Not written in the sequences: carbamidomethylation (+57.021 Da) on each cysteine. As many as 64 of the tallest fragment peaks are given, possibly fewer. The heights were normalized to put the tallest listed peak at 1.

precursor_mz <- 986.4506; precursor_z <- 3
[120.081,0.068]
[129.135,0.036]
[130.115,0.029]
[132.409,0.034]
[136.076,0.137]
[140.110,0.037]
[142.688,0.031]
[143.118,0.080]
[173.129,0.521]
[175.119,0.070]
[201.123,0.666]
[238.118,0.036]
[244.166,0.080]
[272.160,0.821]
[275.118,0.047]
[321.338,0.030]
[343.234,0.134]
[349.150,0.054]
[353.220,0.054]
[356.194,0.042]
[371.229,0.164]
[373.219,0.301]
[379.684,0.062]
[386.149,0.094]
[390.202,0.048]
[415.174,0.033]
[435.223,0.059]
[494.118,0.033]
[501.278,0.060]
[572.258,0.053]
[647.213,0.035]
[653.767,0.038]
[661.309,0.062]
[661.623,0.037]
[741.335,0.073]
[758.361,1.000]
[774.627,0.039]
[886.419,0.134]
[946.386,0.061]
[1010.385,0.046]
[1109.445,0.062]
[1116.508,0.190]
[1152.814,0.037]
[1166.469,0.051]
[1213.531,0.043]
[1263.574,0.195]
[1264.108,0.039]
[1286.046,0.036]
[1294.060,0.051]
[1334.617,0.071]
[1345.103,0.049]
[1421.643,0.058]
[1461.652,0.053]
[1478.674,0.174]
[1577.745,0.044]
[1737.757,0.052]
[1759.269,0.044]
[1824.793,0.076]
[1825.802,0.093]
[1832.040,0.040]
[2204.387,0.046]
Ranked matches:
#1 SIAVYGQYGGHSCVGSAFETQPCQPTR: secure
Mods: only the fixed ones
Monoisotopic mass: 2956.3232 Da
Precursor error: +2.3 ppm
Measured neutral mass: 2956.330 Da
Peak annotations: F immonium = 120.08; Y immonium = 136.08; a2 = 173.13; y1 = 175.12; b2 = 201.12; a3 = 244.17; b3 = 272.16; a4 = 343.23; internal-YGQ = 349.15; b4-H2O = 353.22; y3-NH3 = 356.19; b4 = 371.23; y3 = 373.22; y6²⁺ = 379.68; internal-QPC = 386.15; internal-YGGH = 415.17; y4 = 501.28; y5 = 661.31; y6-NH3 = 741.34; y6 = 758.36; y7 = 886.42; y9 = 1116.51; y10 = 1263.57; y23²⁺ = 1294.06; y11 = 1334.62; y12 = 1421.64; b14-H2O = 1461.65; y13 = 1478.67; y14 = 1577.75; y15 = 1737.76; y16 = 1824.79; y16 isotope = 1825.80

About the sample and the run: The proteins had been digested by trypsin. The instrument used was Q Exactive.